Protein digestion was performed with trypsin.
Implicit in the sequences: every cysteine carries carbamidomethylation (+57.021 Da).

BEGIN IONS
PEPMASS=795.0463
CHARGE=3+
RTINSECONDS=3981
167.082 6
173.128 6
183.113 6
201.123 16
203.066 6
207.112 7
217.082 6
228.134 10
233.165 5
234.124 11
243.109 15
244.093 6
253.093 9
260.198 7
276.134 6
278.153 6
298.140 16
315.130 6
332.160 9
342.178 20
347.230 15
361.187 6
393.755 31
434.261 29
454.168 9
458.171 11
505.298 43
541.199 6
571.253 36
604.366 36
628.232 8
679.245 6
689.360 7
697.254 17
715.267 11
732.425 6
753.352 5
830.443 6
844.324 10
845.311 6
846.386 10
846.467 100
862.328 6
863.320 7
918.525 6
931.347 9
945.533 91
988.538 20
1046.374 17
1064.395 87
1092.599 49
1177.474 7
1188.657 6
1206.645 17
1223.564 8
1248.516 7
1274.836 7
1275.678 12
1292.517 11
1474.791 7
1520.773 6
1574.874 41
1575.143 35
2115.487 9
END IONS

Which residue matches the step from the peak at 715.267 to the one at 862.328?
They sit 147.061 apart, and that matches phenylalanine (F) (residue mass 147.068).

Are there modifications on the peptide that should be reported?
Modifications to report: none.

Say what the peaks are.
260.198: y2
347.230: y3
434.261: y4
505.298: y5
604.366: y6
732.425: y7
846.467: y8
945.533: y9
1092.599: y10
1206.645: y11
454.168: b4
541.199: b5
628.232: b6
715.267: b7
862.328: b8
1064.395: b10
1177.474: b11
697.254: b7-H2O
844.324: b8-H2O
845.311: b8-NH3
931.347: b9-H2O
1046.374: b10-H2O
173.128: internal SL-CO
183.113: internal SL-H2O
201.123: internal SL
203.066: internal DS
228.134: internal LN
243.109: internal NQ
253.093: internal HD
342.178: internal VNQ
361.187: internal NFV

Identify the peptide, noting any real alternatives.
* NSHDSSSFSDLNFVNQVASSLK | 99%

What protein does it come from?
Endoplasmic reticulum lectin 1 (A0A5K4EQW6), residues 330 to 351; it is shared, with other genes numbering 2.

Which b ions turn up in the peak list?
b4, b5, b6, b7, b8, b10 and b11.